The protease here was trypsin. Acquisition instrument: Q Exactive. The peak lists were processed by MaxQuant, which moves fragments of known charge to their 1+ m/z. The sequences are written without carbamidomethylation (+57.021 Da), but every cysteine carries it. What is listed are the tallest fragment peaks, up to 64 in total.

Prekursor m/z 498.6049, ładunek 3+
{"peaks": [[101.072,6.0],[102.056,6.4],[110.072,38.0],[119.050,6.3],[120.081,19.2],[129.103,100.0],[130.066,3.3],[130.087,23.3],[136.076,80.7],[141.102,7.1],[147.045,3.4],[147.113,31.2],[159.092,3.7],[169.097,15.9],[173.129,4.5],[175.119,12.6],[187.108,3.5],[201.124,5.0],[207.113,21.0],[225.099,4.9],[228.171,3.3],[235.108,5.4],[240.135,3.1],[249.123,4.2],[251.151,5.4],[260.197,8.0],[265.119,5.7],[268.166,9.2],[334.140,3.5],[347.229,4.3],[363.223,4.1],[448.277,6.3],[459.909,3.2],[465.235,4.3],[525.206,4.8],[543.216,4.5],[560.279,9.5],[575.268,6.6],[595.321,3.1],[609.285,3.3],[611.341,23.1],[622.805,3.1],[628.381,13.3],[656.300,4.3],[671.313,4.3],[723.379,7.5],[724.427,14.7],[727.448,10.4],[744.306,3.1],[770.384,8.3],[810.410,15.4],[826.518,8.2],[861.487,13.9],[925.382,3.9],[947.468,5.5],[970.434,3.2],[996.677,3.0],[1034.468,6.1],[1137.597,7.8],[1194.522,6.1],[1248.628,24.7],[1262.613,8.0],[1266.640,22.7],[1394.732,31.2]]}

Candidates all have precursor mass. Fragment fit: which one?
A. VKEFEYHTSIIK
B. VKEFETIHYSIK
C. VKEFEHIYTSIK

C
The counts of b and y ions that match are 7 for A, 8 for B and 12 for C.

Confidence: almost certain
Peak annotations: {"102.056": "imm. E", "110.072": "imm. H", "120.081": "imm. F", "129.103": "y1-H2O", "130.087": "y1-NH3", "136.076": "imm. Y", "147.113": "y1", "173.129": "int. SI-CO", "201.124": "int. SI", "228.171": "b2", "251.151": "int. HI", "260.197": "y2", "265.119": "int. YT", "347.229": "y3", "448.277": "y4", "465.235": "int. IYTS", "611.341": "y5", "724.427": "y6", "770.384": "b6", "861.487": "y7", "1137.597": "y9", "1248.628": "y10-H2O", "1266.640": "y10", "1394.732": "y11"}